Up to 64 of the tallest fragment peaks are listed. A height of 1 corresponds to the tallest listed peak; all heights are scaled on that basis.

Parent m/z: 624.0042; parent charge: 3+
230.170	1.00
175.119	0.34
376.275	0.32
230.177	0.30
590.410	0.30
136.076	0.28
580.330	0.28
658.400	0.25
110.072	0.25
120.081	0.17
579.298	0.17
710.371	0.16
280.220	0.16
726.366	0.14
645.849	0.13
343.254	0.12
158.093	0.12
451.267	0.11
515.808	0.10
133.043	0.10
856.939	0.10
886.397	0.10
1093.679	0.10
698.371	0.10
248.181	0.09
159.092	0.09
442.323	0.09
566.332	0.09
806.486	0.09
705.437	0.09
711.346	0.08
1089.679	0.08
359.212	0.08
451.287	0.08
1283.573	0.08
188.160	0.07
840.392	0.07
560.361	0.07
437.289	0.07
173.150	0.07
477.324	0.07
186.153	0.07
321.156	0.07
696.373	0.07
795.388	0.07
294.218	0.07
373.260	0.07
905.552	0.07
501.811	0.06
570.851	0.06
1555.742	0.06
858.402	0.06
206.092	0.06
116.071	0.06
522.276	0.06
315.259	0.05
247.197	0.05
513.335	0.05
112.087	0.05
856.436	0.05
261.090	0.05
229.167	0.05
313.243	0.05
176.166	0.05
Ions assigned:
175.119	y1
451.267	y3
711.346	y5
840.392	y6
1283.573	y9
294.218	b1(2+)
451.287	b3(2+)
515.808	b4(2+)
580.330	b5(2+)
645.849	b6(2+)
710.371	b7(2+)
158.093	y1-NH3
321.156	y2-NH3
112.087	imm(R-NH3)
136.076	imm(Y)
159.092	imm(W)
230.170	cleaved tag
Call: (tmt)-K(tmt)WQEEMELYR
Confidence in the match: confident
Modifications: a TMT 6/10/11-plex tag on the N-terminus and a TMT 6/10/11-plex tag on K1
Elemental formula: C79[13C]8H134N18[15N]2O23S
Theoretical neutral mass: 1868.9860 Da
Error: +2.5 ppm
Explained intensity: 39%
Source protein: Apolipoprotein A-I (APOA1, P02647)
Position in protein: 131-140
Organism: Homo sapiens
Measured neutral mass: 1868.991 Da
Residues whose order the peaks leave open: W2-Q3, L8-Y9

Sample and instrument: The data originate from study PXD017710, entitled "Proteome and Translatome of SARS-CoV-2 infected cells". Origin (species): Homo sapiens. The sample: run type: fraction series; material: cells; fraction: 5. For digestion, trypsin was used. Note that the data were acquired on Q Exactive HF with HCD fragmentation.